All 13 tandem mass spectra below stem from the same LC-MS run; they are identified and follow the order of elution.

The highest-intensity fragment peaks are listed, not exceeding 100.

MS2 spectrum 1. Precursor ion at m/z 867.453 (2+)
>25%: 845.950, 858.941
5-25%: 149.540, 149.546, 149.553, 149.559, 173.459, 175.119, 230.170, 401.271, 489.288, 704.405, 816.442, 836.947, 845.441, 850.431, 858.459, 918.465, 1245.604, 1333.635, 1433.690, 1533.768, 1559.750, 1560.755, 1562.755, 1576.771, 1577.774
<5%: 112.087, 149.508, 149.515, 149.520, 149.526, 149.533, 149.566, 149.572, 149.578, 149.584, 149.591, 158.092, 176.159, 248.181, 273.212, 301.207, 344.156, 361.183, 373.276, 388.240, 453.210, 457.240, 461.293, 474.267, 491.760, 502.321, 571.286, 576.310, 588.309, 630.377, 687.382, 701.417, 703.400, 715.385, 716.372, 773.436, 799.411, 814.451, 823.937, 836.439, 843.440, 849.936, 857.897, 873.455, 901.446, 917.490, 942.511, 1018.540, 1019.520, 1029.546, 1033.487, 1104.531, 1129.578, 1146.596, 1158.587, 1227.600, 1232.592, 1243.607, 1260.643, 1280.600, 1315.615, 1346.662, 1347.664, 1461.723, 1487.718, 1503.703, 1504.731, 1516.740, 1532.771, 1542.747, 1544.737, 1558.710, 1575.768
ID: (+229.16)-ASTPEVQSEQSSVR
Confidence: 90%
Other candidates: none close
Chemical formula: C68[13C]4H121N20[15N]O28
Identified fragments: 175.119 -> y1, 576.310 -> y5, 1019.520 -> y9, 1245.604 -> y11, 1346.662 -> y12, 1433.690 -> y13, 301.207 -> b1, 388.240 -> b2, 489.288 -> b3, 715.385 -> b5, 814.451 -> b6, 942.511 -> b7, 1029.546 -> b8, 1158.587 -> b9, 158.092 -> y1-17, 1227.600 -> y11-18, 1542.747 -> b13-17, 273.212 -> a1, 461.293 -> a3, 858.941 -> prec-17^2, 112.087 -> Imm-R-17, 230.170 -> cleaved tag, 1347.664 -> y12 13C

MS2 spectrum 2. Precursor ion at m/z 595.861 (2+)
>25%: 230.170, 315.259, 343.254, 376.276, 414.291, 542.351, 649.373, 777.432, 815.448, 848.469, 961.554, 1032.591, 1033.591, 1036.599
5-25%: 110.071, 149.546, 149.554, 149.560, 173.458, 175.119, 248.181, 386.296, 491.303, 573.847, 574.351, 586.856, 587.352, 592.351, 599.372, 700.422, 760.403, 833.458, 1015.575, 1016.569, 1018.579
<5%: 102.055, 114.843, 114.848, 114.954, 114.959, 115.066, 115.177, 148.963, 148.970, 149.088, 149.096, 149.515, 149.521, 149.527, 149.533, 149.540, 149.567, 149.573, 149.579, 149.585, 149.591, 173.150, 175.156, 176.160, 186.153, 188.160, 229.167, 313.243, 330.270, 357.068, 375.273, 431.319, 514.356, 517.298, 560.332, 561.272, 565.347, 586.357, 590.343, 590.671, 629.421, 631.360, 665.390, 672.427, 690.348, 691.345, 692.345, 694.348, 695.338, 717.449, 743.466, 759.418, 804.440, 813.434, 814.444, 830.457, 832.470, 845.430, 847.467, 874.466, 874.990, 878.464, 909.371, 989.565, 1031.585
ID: (+229.16)-LAQGTDK(+229.16)
Confidence: 99%
Other candidates: none close
Chemical formula: C46[13C]8H93N11[15N]2O16
Identified fragments: 376.276 -> y1, 491.303 -> y2, 592.351 -> y3, 649.373 -> y4, 777.432 -> y5, 848.469 -> y6, 343.254 -> b1, 414.291 -> b2, 542.351 -> b3, 599.372 -> b4, 700.422 -> b5, 815.448 -> b6, 631.360 -> y4-18, 759.418 -> y5-18, 760.403 -> y5-17, 830.457 -> y6-18, 315.259 -> a1, 386.296 -> a2, 514.356 -> a3, 672.427 -> a5, 586.856 -> prec-18^2, 587.352 -> prec-17^2, 230.170 -> cleaved tag

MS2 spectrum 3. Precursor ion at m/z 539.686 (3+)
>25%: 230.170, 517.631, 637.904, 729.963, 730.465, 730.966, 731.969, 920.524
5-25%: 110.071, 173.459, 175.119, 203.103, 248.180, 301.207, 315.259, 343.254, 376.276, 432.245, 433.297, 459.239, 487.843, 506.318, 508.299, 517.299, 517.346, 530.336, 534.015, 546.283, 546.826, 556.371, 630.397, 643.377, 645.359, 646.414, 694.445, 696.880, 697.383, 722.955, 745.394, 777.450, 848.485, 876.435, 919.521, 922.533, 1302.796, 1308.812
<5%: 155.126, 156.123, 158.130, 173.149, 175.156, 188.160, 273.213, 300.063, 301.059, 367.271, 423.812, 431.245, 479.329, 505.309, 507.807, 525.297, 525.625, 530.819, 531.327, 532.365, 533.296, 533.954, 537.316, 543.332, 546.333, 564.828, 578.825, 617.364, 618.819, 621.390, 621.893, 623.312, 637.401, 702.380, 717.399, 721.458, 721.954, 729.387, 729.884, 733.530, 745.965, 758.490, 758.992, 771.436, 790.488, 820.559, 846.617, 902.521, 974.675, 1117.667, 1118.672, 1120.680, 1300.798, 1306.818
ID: (+229.16)-IYHQLK(+229.16)K(+229.16)
Confidence: 90%
Other candidates: none close
Chemical formula: C68[13C]12H132N15[15N]3O16
Identified fragments: 376.276 -> y1, 733.530 -> y2, 367.271 -> y2^2, 846.617 -> y3, 423.812 -> y3^2, 974.675 -> y4, 487.843 -> y4^2, 556.371 -> y5^2, 637.904 -> y6^2, 343.254 -> b1, 506.318 -> b2, 643.377 -> b3, 771.436 -> b4, 621.390 -> b6^2, 479.329 -> y4-17^2, 315.259 -> a1, 534.015 -> prec-17^3, 110.071 -> Imm-H, 230.170 -> cleaved tag, 621.893 -> b6^2 13C

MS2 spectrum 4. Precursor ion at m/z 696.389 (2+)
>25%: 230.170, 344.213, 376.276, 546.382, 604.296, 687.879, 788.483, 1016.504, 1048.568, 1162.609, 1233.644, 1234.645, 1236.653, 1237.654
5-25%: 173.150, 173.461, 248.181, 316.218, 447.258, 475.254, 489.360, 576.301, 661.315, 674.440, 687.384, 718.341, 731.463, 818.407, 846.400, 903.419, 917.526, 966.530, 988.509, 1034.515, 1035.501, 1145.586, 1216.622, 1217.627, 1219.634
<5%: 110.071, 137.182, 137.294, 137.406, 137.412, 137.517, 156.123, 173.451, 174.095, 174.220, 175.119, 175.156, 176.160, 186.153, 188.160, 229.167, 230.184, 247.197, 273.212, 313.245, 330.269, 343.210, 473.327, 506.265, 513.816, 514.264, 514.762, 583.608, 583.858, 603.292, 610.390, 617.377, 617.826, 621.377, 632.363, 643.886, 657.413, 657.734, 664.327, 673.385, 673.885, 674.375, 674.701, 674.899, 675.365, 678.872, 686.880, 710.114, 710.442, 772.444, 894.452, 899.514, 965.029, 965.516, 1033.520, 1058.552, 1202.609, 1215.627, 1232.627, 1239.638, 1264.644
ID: (+229.16)-NMEGGQGLK(+229.16)
Confidence: 99%
Other candidates: none close
Chemical formula: C53[13C]8H104N14[15N]2O18S
Identified fragments: 376.276 -> y1, 489.360 -> y2, 546.382 -> y3, 674.440 -> y4, 731.463 -> y5, 788.483 -> y6, 917.526 -> y7, 1048.568 -> y8, 344.213 -> b1, 475.254 -> b2, 604.296 -> b3, 661.315 -> b4, 718.341 -> b5, 846.400 -> b6, 903.419 -> b7, 1016.504 -> b8, 657.413 -> y4-17, 899.514 -> y7-18, 316.218 -> a1, 447.258 -> a2, 576.301 -> a3, 818.407 -> a6, 988.509 -> a8, 687.384 -> prec-18^2, 687.879 -> prec-17^2, 230.170 -> cleaved tag

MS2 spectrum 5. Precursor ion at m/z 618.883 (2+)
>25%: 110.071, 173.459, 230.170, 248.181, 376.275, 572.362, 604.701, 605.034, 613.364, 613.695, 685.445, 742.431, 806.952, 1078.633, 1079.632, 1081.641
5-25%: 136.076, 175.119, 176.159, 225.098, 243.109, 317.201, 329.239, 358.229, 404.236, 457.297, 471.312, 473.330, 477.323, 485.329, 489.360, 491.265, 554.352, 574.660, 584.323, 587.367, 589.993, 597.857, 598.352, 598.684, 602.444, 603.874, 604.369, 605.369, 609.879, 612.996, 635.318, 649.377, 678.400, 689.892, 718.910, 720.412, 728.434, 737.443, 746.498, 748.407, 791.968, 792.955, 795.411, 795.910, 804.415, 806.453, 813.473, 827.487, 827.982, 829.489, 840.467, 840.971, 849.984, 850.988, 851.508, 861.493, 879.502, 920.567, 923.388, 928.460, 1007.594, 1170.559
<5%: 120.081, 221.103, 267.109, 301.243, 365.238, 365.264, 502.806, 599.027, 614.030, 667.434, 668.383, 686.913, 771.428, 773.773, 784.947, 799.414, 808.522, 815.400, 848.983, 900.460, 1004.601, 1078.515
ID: (+229.16)-SSSGSLLK(+229.16)
Confidence: 90%
Other candidates: none close
Chemical formula: C48[13C]8H99N11[15N]2O17
Identified fragments: 376.275 -> y1, 489.360 -> y2, 602.444 -> y3, 746.498 -> y5, 920.567 -> y7, 317.201 -> b1, 404.236 -> b2, 491.265 -> b3, 635.318 -> b5, 748.407 -> b6, 861.493 -> b7, 365.238 -> y5-17^2, 720.412 -> a6, 609.879 -> prec-18^2, 230.170 -> cleaved tag

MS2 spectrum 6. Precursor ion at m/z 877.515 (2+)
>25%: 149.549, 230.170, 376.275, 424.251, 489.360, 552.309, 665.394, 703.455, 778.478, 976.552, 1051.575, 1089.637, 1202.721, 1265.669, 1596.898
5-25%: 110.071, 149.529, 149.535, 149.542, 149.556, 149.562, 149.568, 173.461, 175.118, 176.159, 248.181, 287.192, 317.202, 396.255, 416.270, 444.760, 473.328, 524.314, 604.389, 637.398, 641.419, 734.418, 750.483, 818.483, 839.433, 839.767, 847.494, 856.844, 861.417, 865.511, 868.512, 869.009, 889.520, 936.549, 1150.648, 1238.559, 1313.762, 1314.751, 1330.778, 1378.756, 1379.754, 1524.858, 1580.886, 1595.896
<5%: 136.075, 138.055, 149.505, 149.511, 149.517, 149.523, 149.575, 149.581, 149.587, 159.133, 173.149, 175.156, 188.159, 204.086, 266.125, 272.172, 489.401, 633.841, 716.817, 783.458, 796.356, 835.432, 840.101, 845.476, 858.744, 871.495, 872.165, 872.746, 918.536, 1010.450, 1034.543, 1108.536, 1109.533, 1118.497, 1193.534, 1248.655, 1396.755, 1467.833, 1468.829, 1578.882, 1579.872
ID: (+229.16)-GHQLLSADVDIK(+229.16)
Confidence: 99%
Other candidates: none close
Chemical formula: C72[13C]8H134N18[15N]2O23
Identified fragments: 376.275 -> y1, 489.360 -> y2, 604.389 -> y3, 703.455 -> y4, 818.483 -> y5, 889.520 -> y6, 976.552 -> y7, 1089.637 -> y8, 1202.721 -> y9, 1330.778 -> y10, 1467.833 -> y11, 734.418 -> y11^2, 287.192 -> b1, 424.251 -> b2, 552.309 -> b3, 665.394 -> b4, 778.478 -> b5, 865.511 -> b6, 936.549 -> b7, 1051.575 -> b8, 1150.648 -> b9, 1265.669 -> b10, 1378.756 -> b11, 1313.762 -> y10-17, 847.494 -> b6-18, 918.536 -> b7-18, 1034.543 -> b8-17, 396.255 -> a2, 524.314 -> a3, 637.398 -> a4, 750.483 -> a5, 868.512 -> prec-18^2, 869.009 -> prec-17^2, 266.125 -> internal-HQ, 110.071 -> Imm-H, 230.170 -> cleaved tag, 1379.754 -> b11 13C, 1468.829 -> y11 13C

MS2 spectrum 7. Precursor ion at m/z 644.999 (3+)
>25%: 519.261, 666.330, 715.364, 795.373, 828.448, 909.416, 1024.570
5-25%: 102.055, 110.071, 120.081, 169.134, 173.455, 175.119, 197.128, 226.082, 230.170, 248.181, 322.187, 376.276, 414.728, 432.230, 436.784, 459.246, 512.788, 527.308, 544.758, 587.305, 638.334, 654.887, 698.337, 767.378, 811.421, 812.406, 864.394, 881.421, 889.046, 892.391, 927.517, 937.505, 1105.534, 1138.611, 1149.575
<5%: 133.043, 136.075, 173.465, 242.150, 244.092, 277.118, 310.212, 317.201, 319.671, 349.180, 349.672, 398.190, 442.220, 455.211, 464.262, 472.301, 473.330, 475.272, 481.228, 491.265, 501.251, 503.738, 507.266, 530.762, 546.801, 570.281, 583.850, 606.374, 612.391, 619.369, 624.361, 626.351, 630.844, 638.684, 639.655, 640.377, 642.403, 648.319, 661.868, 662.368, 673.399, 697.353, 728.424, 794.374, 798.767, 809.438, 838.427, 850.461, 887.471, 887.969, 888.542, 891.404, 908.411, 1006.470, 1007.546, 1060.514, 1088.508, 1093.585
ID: (+229.16)-SDSFENPVLQQHFR
Confidence: 99%
Other candidates: none close
Chemical formula: C83[13C]4H130N23[15N]O26
Identified fragments: 175.119 -> y1, 322.187 -> y2, 459.246 -> y3, 587.305 -> y4, 715.364 -> y5, 828.448 -> y6, 414.728 -> y6^2, 927.517 -> y7, 464.262 -> y7^2, 1024.570 -> y8, 512.788 -> y8^2, 1138.611 -> y9, 317.201 -> b1, 432.230 -> b2, 519.261 -> b3, 666.330 -> b4, 795.373 -> b5, 909.416 -> b6, 1006.470 -> b7, 1105.534 -> b8, 442.220 -> y3-17, 570.281 -> y4-17, 698.337 -> y5-17, 349.672 -> y5-17^2, 811.421 -> y6-17, 1007.546 -> y8-17, 501.251 -> b3-18, 648.319 -> b4-18, 891.404 -> b6-18, 892.391 -> b6-17, 1088.508 -> b8-17, 491.265 -> a3, 638.334 -> a4, 767.378 -> a5, 881.421 -> a6, 169.134 -> internal-PV-28, 197.128 -> internal-PV, 226.082 -> internal-EN-18, 242.150 -> internal-LQ, 244.092 -> internal-EN, 277.118 -> internal-FE, 310.212 -> internal-PVL, 507.266 -> internal-LQQH, 102.055 -> Imm-E, 110.071 -> Imm-H, 120.081 -> Imm-F, 230.170 -> cleaved tag

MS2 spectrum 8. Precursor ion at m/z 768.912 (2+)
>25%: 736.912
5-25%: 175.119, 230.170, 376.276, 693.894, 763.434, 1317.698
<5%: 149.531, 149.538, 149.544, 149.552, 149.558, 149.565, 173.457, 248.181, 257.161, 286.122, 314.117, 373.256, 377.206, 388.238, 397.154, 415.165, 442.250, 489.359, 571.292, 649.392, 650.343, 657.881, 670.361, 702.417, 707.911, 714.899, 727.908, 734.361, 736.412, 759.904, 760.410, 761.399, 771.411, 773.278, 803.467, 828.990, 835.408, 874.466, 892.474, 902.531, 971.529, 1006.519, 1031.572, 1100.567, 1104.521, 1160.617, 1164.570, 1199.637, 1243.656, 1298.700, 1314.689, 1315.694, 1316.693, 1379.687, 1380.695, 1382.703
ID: (+229.16)-M(+15.99)EEVTLSEVVR
Confidence: 90%
Other candidates: none close
Chemical formula: C62[13C]4H114N15[15N]O23S
Identified fragments: 175.119 -> y1, 373.256 -> y3, 702.417 -> y6, 803.467 -> y7, 902.531 -> y8, 1031.572 -> y9, 1160.617 -> y10, 377.206 -> b1, 734.361 -> b4, 835.408 -> b5, 1164.570 -> b8, 257.161 -> y2-17, 442.250 -> b2-64, 571.292 -> b3-64, 670.361 -> b4-64, 771.411 -> b5-64, 971.529 -> b7-64, 1100.567 -> b8-64, 1199.637 -> b9-64, 1298.700 -> b10-64, 736.912 -> prec-64^2, 759.904 -> prec-18^2, 230.170 -> cleaved tag, 760.410 -> prec-18^2 13C

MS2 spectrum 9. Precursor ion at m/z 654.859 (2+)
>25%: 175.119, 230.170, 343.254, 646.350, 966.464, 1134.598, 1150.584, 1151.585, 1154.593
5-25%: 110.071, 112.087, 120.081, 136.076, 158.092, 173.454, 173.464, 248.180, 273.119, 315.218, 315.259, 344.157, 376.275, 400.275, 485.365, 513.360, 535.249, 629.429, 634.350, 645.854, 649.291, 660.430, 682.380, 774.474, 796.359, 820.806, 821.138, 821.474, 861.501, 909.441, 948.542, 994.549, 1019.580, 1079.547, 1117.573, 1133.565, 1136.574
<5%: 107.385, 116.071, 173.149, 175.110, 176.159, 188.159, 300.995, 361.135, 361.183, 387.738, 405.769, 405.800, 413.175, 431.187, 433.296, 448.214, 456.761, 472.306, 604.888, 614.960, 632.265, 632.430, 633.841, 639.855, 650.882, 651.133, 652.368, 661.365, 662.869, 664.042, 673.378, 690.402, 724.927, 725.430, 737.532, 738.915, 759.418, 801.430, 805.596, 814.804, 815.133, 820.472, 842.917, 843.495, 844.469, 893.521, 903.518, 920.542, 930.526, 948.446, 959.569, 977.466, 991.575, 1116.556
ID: (+229.16)-IGLFNSSADR
Confidence: 99%
Other candidates: none close
Chemical formula: C54[13C]4H94N15[15N]O18
Identified fragments: 175.119 -> y1, 361.183 -> y3, 448.214 -> y4, 535.249 -> y5, 649.291 -> y6, 796.359 -> y7, 909.441 -> y8, 966.464 -> y9, 343.254 -> b1, 400.275 -> b2, 513.360 -> b3, 660.430 -> b4, 774.474 -> b5, 861.501 -> b6, 948.542 -> b7, 1019.580 -> b8, 1134.598 -> b9, 158.092 -> y1-17, 273.119 -> y2-17, 344.157 -> y3-17, 431.187 -> y4-17, 632.265 -> y6-17, 948.446 -> y9-18, 843.495 -> b6-18, 844.469 -> b6-17, 930.526 -> b7-18, 1117.573 -> b9-17, 315.259 -> a1, 485.365 -> a3, 632.430 -> a4, 920.542 -> a7, 991.575 -> a8, 645.854 -> prec-18^2, 646.350 -> prec-17^2, 361.135 -> internal-SSAD, 112.087 -> Imm-R-17, 120.081 -> Imm-F, 230.170 -> cleaved tag

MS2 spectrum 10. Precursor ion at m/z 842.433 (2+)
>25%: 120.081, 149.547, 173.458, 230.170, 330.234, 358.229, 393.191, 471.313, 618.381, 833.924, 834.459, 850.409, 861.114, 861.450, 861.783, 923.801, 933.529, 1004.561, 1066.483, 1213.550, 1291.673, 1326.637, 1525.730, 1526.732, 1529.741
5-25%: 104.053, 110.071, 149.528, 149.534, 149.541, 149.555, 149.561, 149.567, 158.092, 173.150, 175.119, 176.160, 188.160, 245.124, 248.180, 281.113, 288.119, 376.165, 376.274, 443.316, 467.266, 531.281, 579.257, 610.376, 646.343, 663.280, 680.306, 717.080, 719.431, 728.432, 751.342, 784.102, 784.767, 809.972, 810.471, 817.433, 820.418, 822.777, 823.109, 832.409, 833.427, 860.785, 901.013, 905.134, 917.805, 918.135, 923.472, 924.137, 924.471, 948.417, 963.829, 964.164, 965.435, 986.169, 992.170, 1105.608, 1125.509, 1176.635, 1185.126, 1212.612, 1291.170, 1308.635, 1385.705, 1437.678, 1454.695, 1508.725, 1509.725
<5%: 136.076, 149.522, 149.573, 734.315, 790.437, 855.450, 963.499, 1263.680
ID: (+229.16)-QLFTDVATGEMSR
Confidence: 99%
Other candidates: none close
Chemical formula: C69[13C]4H119N18[15N]O24S
Identified fragments: 175.119 -> y1, 393.191 -> y3, 579.257 -> y5, 680.306 -> y6, 751.342 -> y7, 850.409 -> y8, 965.435 -> y9, 1066.483 -> y10, 1213.550 -> y11, 1326.637 -> y12, 358.229 -> b1, 471.313 -> b2, 618.381 -> b3, 719.431 -> b4, 834.459 -> b5, 933.529 -> b6, 1004.561 -> b7, 1105.608 -> b8, 1291.673 -> b10, 158.092 -> y1-17, 245.124 -> y2-17, 376.165 -> y3-17, 663.280 -> y6-17, 734.315 -> y7-17, 948.417 -> y9-17, 1308.635 -> y12-18, 817.433 -> b5-17, 330.234 -> a1, 443.316 -> a2, 1263.680 -> a10, 833.427 -> prec-18^2, 833.924 -> prec-17^2, 288.119 -> internal-TGE, 104.053 -> Imm-M, 120.081 -> Imm-F, 230.170 -> cleaved tag

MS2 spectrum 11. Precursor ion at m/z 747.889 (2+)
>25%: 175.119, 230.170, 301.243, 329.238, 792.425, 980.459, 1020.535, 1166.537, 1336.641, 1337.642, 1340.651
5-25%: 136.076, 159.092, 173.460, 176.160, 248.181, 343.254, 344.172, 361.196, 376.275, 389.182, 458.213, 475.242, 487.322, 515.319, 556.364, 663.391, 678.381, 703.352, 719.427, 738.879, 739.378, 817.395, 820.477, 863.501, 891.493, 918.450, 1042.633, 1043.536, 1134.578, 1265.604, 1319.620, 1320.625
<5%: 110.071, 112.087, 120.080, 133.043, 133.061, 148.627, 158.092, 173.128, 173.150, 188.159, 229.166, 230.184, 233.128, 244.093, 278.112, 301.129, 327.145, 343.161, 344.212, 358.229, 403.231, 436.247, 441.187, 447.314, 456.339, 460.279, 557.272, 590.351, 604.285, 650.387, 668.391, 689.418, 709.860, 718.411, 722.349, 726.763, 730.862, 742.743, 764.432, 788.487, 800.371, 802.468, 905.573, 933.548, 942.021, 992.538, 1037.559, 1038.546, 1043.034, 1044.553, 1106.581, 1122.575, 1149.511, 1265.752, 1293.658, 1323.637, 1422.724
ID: (+229.16)-VWYNVENWR
Confidence: 99%
Other candidates: none close
Chemical formula: C68[13C]4H100N17[15N]O17
Identified fragments: 175.119 -> y1, 361.196 -> y2, 475.242 -> y3, 604.285 -> y4, 703.352 -> y5, 817.395 -> y6, 980.459 -> y7, 1166.537 -> y8, 329.238 -> b1, 515.319 -> b2, 678.381 -> b3, 792.425 -> b4, 891.493 -> b5, 1020.535 -> b6, 1134.578 -> b7, 158.092 -> y1-17, 344.172 -> y2-17, 458.213 -> y3-17, 800.371 -> y6-17, 1149.511 -> y8-17, 301.243 -> a1, 487.322 -> a2, 650.387 -> a3, 764.432 -> a4, 863.501 -> a5, 992.538 -> a6, 1106.581 -> a7, 738.879 -> prec-18^2, 739.378 -> prec-17^2, 244.093 -> internal-EN, 278.112 -> internal-YN, 301.129 -> internal-NW, 343.161 -> internal-NVE, 112.087 -> Imm-R-17, 136.076 -> Imm-Y, 159.092 -> Imm-W, 230.170 -> cleaved tag
Apparently also in the isolation window: (+229.16)-NFVVVMVTK(+229.16), charge 2, m/z 747.96; its peaks: 376.275 -> y1, 590.351 -> b3, 689.418 -> b4, 788.487 -> b5, 905.573 -> y6

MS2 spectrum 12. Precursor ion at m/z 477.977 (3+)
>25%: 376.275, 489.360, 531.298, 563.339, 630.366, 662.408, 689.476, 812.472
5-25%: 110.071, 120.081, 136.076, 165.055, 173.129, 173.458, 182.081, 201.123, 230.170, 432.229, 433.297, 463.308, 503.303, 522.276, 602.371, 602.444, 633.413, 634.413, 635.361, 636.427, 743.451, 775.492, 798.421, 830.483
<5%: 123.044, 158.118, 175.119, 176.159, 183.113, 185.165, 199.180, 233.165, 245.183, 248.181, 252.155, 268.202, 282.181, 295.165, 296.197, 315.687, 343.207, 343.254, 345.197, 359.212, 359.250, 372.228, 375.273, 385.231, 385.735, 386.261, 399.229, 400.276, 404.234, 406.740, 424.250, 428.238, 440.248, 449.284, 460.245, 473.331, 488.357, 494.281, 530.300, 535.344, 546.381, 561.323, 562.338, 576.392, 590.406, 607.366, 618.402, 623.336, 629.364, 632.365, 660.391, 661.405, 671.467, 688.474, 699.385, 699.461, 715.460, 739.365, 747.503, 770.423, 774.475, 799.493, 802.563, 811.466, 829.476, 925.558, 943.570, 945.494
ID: (+229.16)-DSVVLSLLK(+229.16)
Confidence: 99%
Other candidates: none close
Chemical formula: C60[13C]8H120N12[15N]2O18
Identified fragments: 376.275 -> y1, 489.360 -> y2, 245.183 -> y2^2, 602.444 -> y3, 689.476 -> y4, 802.563 -> y5, 345.197 -> b1, 432.229 -> b2, 531.298 -> b3, 630.366 -> b4, 743.451 -> b5, 830.483 -> b6, 943.570 -> b7, 359.250 -> y1-17, 671.467 -> y4-18, 812.472 -> b6-18, 925.558 -> b7-18, 404.234 -> a2, 503.303 -> a3, 602.371 -> a4, 715.460 -> a5, 173.129 -> internal-LS-28, 183.113 -> internal-LS-18, 201.123 -> internal-LS, 230.170 -> cleaved tag

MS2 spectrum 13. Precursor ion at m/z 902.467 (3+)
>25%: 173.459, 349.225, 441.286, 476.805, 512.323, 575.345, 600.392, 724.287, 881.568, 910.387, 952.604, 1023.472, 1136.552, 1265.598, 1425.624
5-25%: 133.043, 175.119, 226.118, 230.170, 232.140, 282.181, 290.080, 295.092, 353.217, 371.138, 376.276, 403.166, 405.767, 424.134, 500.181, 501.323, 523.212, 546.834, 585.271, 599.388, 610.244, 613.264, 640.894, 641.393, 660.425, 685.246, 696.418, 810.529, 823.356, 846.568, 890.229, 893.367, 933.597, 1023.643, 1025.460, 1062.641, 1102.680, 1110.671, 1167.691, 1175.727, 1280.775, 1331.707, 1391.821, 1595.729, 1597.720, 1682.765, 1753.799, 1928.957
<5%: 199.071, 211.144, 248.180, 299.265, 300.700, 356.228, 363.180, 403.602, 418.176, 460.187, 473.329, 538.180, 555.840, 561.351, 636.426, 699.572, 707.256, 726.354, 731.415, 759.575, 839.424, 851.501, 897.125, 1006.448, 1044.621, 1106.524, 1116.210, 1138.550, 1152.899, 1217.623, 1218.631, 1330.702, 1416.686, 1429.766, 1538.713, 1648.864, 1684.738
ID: (+229.16)-ASIVPLAAASGLC(+57.02)ELLSVNSC(+57.02)MGR
Confidence: 99%
Other candidates: none close
Chemical formula: C111[13C]4H198N31[15N]O36S3
Identified fragments: 175.119 -> y1, 232.140 -> y2, 363.180 -> y3, 523.212 -> y4, 610.244 -> y5, 724.287 -> y6, 823.356 -> y7, 910.387 -> y8, 1023.472 -> y9, 1136.552 -> y10, 1265.598 -> y11, 1425.624 -> y12, 1538.713 -> y13, 1595.729 -> y14, 1682.765 -> y15, 1753.799 -> y16, 501.323 -> b3, 600.392 -> b4, 810.529 -> b6, 881.568 -> b7, 952.604 -> b8, 1023.643 -> b9, 1110.671 -> b10, 1167.691 -> b11, 1280.775 -> b12, 707.256 -> y6-17, 893.367 -> y8-17, 1006.448 -> y9-17, 473.329 -> a3, 211.144 -> internal-PL, 282.181 -> internal-PLA, 290.080 -> internal-C(+57.02)E, 353.217 -> internal-PLAA, 403.166 -> internal-LC(+57.02)E, 418.176 -> internal-SGLC(+57.02), 460.187 -> internal-GLC(+57.02)E, 133.043 -> Imm-C(cam), 230.170 -> cleaved tag

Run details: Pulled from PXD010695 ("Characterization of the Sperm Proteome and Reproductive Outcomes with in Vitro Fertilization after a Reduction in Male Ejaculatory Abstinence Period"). Sample: Homo sapiens. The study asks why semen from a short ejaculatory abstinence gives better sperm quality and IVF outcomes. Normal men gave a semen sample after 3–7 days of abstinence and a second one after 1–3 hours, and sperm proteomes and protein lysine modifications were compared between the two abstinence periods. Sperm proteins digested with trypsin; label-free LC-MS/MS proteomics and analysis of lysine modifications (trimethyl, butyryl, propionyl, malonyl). Recorded for this sample: material: sperm from semen; clinical group: normal. The enzyme used for digestion was trypsin. Fragmentation was carried out by HCD, with Orbitrap Fusion as the instrument.